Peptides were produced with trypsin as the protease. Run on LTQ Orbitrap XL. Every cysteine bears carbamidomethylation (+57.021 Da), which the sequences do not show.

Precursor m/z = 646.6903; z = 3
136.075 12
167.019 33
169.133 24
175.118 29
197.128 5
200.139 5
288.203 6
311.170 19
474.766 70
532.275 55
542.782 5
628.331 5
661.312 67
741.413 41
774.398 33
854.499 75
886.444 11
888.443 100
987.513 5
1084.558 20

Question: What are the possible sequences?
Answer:
  GELAKEILPVNIEDELR | 99%

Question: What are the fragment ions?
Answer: 175.118 [y(1) +R], 288.203 [y(2) +L], 532.275 [y(4) +DE], 661.312 [y(5) +E], 774.398 [y(6) +I], 888.443 [y(7) +N], 987.513 [y(8) +V], 1084.558 [y(9) +P], 542.782 [y(9)++], 628.331 [b(6)], 741.413 [b(7) +I], 854.499 [b(8) +L], 169.133 [int. PV-CO], 197.128 [int. PV], 200.139 [int. AK], 311.170 [int. PVN]

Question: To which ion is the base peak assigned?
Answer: The ion at m/z 888.443 is y(7), corresponding to the last 7 residues (NIEDELR), charge 1+.

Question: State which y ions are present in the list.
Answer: y1, y2, y4, y5, y6, y7, y8 and y9.

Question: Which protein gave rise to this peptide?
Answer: DNA gyrase subunit A (gyrA, Q88M08), residues 2 to 18.

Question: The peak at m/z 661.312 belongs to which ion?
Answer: The ion observed at m/z 661.312 is y(5). It represents the last 5 residues (EDELR), charge 1+.